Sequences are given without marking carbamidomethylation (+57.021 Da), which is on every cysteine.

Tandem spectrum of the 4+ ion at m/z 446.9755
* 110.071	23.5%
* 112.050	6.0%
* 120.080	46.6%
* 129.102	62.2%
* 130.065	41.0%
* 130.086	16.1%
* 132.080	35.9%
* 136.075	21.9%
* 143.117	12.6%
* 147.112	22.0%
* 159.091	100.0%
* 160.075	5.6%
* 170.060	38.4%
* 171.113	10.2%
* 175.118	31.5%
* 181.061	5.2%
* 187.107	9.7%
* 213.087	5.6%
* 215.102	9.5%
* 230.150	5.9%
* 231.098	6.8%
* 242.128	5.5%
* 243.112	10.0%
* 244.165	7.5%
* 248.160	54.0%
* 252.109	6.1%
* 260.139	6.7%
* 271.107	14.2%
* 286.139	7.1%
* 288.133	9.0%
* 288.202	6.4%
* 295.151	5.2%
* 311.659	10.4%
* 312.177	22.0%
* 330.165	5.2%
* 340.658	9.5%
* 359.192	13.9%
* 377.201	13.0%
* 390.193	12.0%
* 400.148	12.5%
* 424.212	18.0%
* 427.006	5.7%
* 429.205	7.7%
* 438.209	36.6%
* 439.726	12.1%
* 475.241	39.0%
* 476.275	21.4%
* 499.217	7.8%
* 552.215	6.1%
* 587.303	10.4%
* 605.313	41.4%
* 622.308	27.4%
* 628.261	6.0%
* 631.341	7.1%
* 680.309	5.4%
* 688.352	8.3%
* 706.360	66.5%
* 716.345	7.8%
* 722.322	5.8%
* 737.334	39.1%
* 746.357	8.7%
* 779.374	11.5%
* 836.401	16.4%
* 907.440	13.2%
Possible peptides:
#1 VKNHNADVAVDFYHR | firm, 99%
Modified residues: none | Theoretical neutral mass: 1783.8754 Da | Mass error: -1.4 ppm | Intensity explained: 29% | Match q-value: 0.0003
Fragment matches:
110.071	immonium H
120.080	immonium F
136.075	immonium Y
175.118	y_1+
286.139	internal ADV
295.151	y_2-NH3+
311.659	y_4++
312.177	y_2+
390.193	b_7++
439.726	b_8++
475.241	y_3+
622.308	y_4+
737.334	y_5+
779.374	b_7+
836.401	y_6+
907.440	y_7+

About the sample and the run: Sample conditions: organism: Brassica napus; material: rapeseed protein isolate; extract: alkaline extraction, acid precipitation, soluble at pH 7.2, ultrafiltration 3 kDa. Proteolysis was carried out with trypsin. MS instrument: Orbitrap Exploris 480 | fragmentation: HCD.